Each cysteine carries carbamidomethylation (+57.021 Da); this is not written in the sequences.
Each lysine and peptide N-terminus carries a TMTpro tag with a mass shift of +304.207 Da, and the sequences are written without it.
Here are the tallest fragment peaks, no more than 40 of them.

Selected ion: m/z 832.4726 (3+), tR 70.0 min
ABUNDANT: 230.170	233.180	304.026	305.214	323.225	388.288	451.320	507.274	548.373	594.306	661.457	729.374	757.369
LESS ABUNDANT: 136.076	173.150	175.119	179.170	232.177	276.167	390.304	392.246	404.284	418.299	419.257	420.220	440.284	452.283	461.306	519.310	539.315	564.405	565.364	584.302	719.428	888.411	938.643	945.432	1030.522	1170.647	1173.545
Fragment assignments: y1 +K = 451.32, y2 +L = 564.41, y3 +P = 661.46, b1 +S = 392.25, b2 +D = 507.27, b3 +S = 594.31, b4 +Y = 757.37, b5 +M = 888.41, b6 +G = 945.43, b8 +LD = 1173.55, a4 = 729.37, Imm-Y = 136.08, cleaved tag = 305.21
Call: SDSYMGLDQTKPLK
Confidence: almost certain
Close rivals: none
Modified residues: only the fixed ones; Elemental formula: C92[13C]21H186N20[15N]6O33S; Mass error: +1.5 ppm; Share of listed intensity explained: 51%; Backbone bonds with an ion: 10 of 13; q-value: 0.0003; Measured neutral mass: 2494.396 Da

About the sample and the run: Source organism: Rattus norvegicus. Recorded for this sample: strain: Wistar (RjHan:WI), male; material: liver; fraction: 1. Protease for the digest: trypsin. Instrument: Q Exactive HF, HCD.